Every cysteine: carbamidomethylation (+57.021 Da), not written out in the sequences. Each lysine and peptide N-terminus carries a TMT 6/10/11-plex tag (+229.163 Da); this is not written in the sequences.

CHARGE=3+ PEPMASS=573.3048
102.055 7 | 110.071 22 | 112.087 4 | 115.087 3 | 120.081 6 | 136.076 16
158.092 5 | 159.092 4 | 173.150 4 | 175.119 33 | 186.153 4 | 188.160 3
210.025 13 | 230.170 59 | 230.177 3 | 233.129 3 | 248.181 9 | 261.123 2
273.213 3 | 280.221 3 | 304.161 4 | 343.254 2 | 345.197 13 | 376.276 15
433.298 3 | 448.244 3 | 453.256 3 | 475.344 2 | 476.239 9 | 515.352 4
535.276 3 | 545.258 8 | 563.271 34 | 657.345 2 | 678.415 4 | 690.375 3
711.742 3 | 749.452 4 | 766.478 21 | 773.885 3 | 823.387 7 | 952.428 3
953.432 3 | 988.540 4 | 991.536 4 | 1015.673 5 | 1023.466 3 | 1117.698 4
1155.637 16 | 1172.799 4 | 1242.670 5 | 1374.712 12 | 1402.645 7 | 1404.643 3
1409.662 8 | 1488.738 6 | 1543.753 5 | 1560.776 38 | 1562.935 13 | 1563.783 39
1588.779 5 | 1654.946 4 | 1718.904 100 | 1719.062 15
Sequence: DMSPYEAYKR - 99%
PTMs: only the fixed ones
Chemical formula: C71[13C]8H122N16[15N]2O22S
Monoisotopic mass: 1716.8911 Da
Explained intensity: 40%
Backbone bonds with an ion: 7 of 9
From protein: Envoplakin (EVPL, Q92817)
Protein positions: 1696-1705
Observed mass: 1716.893 Da
Stretches of unproven order: P4-Y5, Y8-K9
Peak annotations:
102.055 7 = Imm-E | 110.071 22 = unassigned | 112.087 4 = Imm-R-NH3 | 115.087 3 = unassigned | 120.081 6 = unassigned | 136.076 16 = Imm-Y
158.092 5 = y1-NH3 | 159.092 4 = unassigned | 173.150 4 = unassigned | 175.119 33 = y1 | 186.153 4 = unassigned | 188.160 3 = unassigned
210.025 13 = unassigned | 230.170 59 = tag ion | 230.177 3 = unassigned | 233.129 3 = unassigned | 248.181 9 = unassigned | 261.123 2 = unassigned
273.213 3 = unassigned | 280.221 3 = unassigned | 304.161 4 = unassigned | 343.254 2 = unassigned | 345.197 13 = b1 | 376.276 15 = unassigned
433.298 3 = unassigned | 448.244 3 = a2 | 453.256 3 = unassigned | 475.344 2 = unassigned | 476.239 9 = b2 | 515.352 4 = y2-NH3
535.276 3 = a3 | 545.258 8 = b3-H2O | 563.271 34 = b3 | 657.345 2 = unassigned | 678.415 4 = y3-NH3 | 690.375 3 = unassigned
711.742 3 = unassigned | 749.452 4 = y4-NH3 | 766.478 21 = y4 | 773.885 3 = unassigned | 823.387 7 = b5 | 952.428 3 = b6
953.432 3 = b6 iso1 | 988.540 4 = unassigned | 991.536 4 = unassigned | 1015.673 5 = unassigned | 1023.466 3 = b7 | 1117.698 4 = unassigned
1155.637 16 = y7 | 1172.799 4 = unassigned | 1242.670 5 = y8 | 1374.712 12 = unassigned | 1402.645 7 = unassigned | 1404.643 3 = unassigned
1409.662 8 = unassigned | 1488.738 6 = unassigned | 1543.753 5 = unassigned | 1560.776 38 = unassigned | 1562.935 13 = unassigned | 1563.783 39 = unassigned
1588.779 5 = unassigned | 1654.946 4 = unassigned | 1718.904 100 = unassigned | 1719.062 15 = unassigned

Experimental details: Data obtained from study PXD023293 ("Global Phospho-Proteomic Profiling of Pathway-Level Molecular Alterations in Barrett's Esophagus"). The material is from Homo sapiens. Recorded for this sample: material: esophageal biopsy; multiplexed: Barrett's esophagus, paired adjacent normal and non-Barrett's control biopsies. Proteins were cut into peptides with trypsin. The spectra were recorded on Q Exactive HF-X. Multiply charged fragments may be listed at their singly charged m/z, since the data were charge-deconvoluted.